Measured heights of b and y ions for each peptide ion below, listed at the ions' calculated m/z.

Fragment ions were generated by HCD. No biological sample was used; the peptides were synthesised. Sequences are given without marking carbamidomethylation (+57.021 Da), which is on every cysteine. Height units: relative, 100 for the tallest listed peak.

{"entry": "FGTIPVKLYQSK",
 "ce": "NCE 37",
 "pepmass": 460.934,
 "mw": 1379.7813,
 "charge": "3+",
 "mzs": [766.4457,638.3508,962.5670,481.7871,525.2667,147.1128,234.1448,205.0972,865.5142,362.2034,306.1448,383.7265,433.2607,516.2817,538.3292],
 "intensities": [100,89,86,80,76,73,54,39,33,31,22,19,15,14,5],
 "label": ["y6","y5","y8","y8^2+","y4","y1","y2","b2","y7","y3","b3","y6^2+","y7^2+","b5","y9^2+"]}

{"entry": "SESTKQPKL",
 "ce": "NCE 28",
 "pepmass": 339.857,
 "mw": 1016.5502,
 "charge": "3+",
 "mzs": [357.2496,217.0819,132.1019,401.2451,260.1969,613.4032,357.7291,485.3082,307.2052,465.7664,714.4509,304.1139],
 "intensities": [100,65,38,37,35,28,11,10,9,8,7,5],
 "label": ["y3","b2","y1","y7^2+","y2","y5","y6^2+","y4","y5^2+","y8^2+","y6","b3"]}

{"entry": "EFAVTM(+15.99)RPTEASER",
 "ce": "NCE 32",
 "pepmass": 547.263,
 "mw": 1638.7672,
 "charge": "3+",
 "mzs": [597.2826,682.3354,646.8168,546.7587,789.3737,175.1190,473.2411,277.1183,462.2307,348.1554,591.2733,755.8696,391.1936,589.7792,692.3210,395.1905],
 "intensities": [100,49,29,23,13,11,7,7,6,4,2,2,1,1,1,1],
 "label": ["y10^2+","y12^2+","y11^2+","y9^2+","y7","y1","y8^2+","b2","y4","b3","y5","y13^2+","y3","b10^2+","y6","y7^2+"]}

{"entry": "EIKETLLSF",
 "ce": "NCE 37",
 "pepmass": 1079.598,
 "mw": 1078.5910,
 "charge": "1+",
 "mzs": [500.2715,371.2289,601.3192,243.1339,166.0863],
 "intensities": [100,72,41,25,16],
 "label": ["b4","b3","b5","b2","y1"]}

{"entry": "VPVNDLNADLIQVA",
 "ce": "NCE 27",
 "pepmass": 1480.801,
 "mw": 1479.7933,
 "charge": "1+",
 "mzs": [938.4578,1164.6259,1292.6844,1051.5419,823.4308,1391.7529,752.3937,525.2667,638.3508],
 "intensities": [100,87,74,73,39,39,19,19,15],
 "label": ["b9","b11","b12","b10","b8","b13","b7","b5","b6"]}

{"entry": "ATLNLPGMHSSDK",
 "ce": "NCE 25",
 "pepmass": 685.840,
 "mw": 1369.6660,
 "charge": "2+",
 "mzs": [858.3774,599.7979,513.3031,400.2191,1085.5044,971.4615,543.2559,147.1128,650.3217,1224.5677,173.0921,1198.5885,573.2627,436.2038,761.3246,935.4767,349.1718,429.6924,286.1761,612.7875,262.1397],
 "intensities": [100,20,19,17,15,14,7,7,6,6,4,3,3,3,3,3,2,2,1,1,1],
 "label": ["y8","y11^2+","b5","b4","y10","y9","y10^2+","y1","y12^2+","b12","b2","y11","y5","y4","y7","b9","y3","y8^2+","b3","b12^2+","y2"]}

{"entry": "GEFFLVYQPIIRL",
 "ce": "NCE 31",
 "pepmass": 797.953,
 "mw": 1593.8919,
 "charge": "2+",
 "mzs": [902.5458,1001.6143,611.4239,334.1397,1114.6982,739.4825,594.2922,481.2082,288.2030,187.0713,693.3607,1261.7667,401.2871,514.3712,856.4240],
 "intensities": [100,68,57,47,34,31,17,16,15,14,9,8,5,2,2],
 "label": ["y7","y8","y5","b3","y9","y6","b5","b4","y2","b2","b6","y10","y3","y4","b7"]}

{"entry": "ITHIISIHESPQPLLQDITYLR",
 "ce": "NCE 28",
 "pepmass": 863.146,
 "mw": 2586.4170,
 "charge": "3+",
 "mzs": [1231.7045,678.8671,616.3559,352.1979,908.4836,1021.5677,780.4250,728.9116,566.3115,1062.0784,665.3981,1118.6205,1131.6157,465.2820,783.9355,1356.7271,175.1190,840.4776,1456.8158,552.3140,522.7955,727.3936,1005.5364,915.5411,905.4783,215.1390,1134.6517],
 "intensities": [100,70,64,51,50,46,38,37,36,35,34,33,30,27,25,24,22,21,20,20,18,16,15,13,13,12,11],
 "label": ["y10","b12^2+","y10^2+","b3","y7","y8","y6","y12^2+","b10^2+","y18^2+","y5","y19^2+","b10","b4","b14^2+","b12","y1","b15^2+","y12","y4","b9^2+","b13^2+","y17^2+","b8","y15^2+","b2","y9"]}